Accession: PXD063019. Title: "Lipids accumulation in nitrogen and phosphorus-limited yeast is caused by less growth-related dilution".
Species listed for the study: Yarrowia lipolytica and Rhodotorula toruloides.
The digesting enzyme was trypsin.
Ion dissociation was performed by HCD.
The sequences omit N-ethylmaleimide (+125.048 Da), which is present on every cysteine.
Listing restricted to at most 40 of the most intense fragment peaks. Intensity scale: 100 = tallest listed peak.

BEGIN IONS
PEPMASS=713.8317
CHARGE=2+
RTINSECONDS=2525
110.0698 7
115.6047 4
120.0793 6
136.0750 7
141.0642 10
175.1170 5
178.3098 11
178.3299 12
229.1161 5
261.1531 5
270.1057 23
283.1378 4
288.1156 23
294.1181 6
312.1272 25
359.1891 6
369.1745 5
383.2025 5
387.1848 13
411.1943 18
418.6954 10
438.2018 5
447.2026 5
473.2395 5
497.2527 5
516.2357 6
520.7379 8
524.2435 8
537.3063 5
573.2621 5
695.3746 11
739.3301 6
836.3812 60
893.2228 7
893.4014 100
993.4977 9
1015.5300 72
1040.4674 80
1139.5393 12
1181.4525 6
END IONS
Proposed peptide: GTEVFGPGGTYEGR (prob. 99%)
Chemical formula: C62H91N17O22
Calculated monoisotopic mass: 1425.6525 Da
Explained intensity: 65%
Bond coverage: 7 of 13
Observed mass: 1425.649 Da
Order taken from the database: G1-E3, G8-T10, Y11-G13
Explained peaks:
175.1170 → y1
524.2435 → y4
739.3301 → y7
836.3812 → y8
418.6954 → y8++
893.4014 → y9
447.2026 → y9++
1040.4674 → y10
520.7379 → y10++
1139.5393 → y11
288.1156 → b3
387.1848 → b4
438.2018 → y9-H2O++
141.0642 → b2-H2O
270.1057 → b3-H2O
369.1745 → b4-H2O
516.2357 → b5-H2O
573.2621 → b6-H2O
359.1891 → a4
229.1161 → internal EV
120.0793 → Imm-F
136.0750 → Imm-Y